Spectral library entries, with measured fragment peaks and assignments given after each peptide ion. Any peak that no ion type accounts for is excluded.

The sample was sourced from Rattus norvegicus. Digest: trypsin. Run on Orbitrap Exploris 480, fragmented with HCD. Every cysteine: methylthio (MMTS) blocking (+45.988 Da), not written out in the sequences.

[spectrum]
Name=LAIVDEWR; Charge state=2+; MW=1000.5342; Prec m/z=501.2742
m/e,relative abundance %,label
185.129,53,b2
213.160,13,int. IV
298.213,12,b3
361.198,22,y2
490.240,23,y3
605.267,60,y4
704.335,100,y5
817.420,75,y6
888.456,41,y7
How sure: 0.99

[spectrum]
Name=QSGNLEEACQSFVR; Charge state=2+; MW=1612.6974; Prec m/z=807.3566
m/e,relative abundance %,label
120.081,75,imm F
172.072,12,int. GN
175.119,28,y1
198.087,15,b2-H2O
216.098,19,b2
370.135,41,b4-NH3
483.220,50,b5-NH3
508.288,18,y4
636.349,12,y5
785.342,43,y6
798.350,98,precursor-H2O^2+
856.381,62,y7
985.423,84,y8
1096.464,15,y9-H2O
1114.466,100,y9
1227.549,31,y10
1398.617,31,y12
How sure: 0.99

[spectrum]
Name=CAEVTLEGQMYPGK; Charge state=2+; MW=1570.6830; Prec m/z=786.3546
m/e,relative abundance %,label
129.102,16,y1-H2O
136.076,14,imm Y
147.113,17,y1
193.046,19,a2
221.041,45,b2
301.187,100,y3
350.084,57,b3
464.249,21,y4
777.347,16,precursor-H2O^2+
780.371,32,y7
909.411,31,y8
1022.495,28,y9
1123.546,51,y10
1222.621,16,y11
How sure: 0.99

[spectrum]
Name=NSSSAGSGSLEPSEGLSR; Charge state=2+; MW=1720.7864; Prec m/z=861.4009
m/e,relative abundance %,label
202.082,23,b2
262.151,6,y2
271.103,6,b3-H2O
289.114,4,b3
358.136,11,b4-H2O
429.173,10,b5-H2O
432.256,11,y4
447.183,3,b5
591.233,4,b7
630.243,4,b8-H2O
745.383,100,y7
830.364,4,b10-H2O
852.391,5,precursor-H2O^2+
874.425,33,y8
959.409,4,b11-H2O
977.418,4,b11
987.511,19,y9
1074.542,16,y10
1131.563,40,y11
1218.599,23,y12
1257.611,4,y13-H2O
1275.617,57,y13
1346.655,21,y14
1433.689,16,y15
1520.711,5,y16
How sure: 0.99

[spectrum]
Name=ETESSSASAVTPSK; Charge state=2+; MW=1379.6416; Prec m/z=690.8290
m/e,relative abundance %,label
129.102,9,y1-H2O
185.093,28,int. PS
203.103,25,a2
213.086,50,b2-H2O
217.081,15,int. ES
231.098,27,b2
331.198,100,y3
342.131,32,b3-H2O
429.158,19,b4-H2O
432.245,69,y4
531.315,11,y5
602.355,11,y6
760.416,53,y8
847.451,59,y9
916.481,10,y10-H2O
934.478,46,y10
1021.514,74,y11
1150.562,23,y12
How sure: 0.99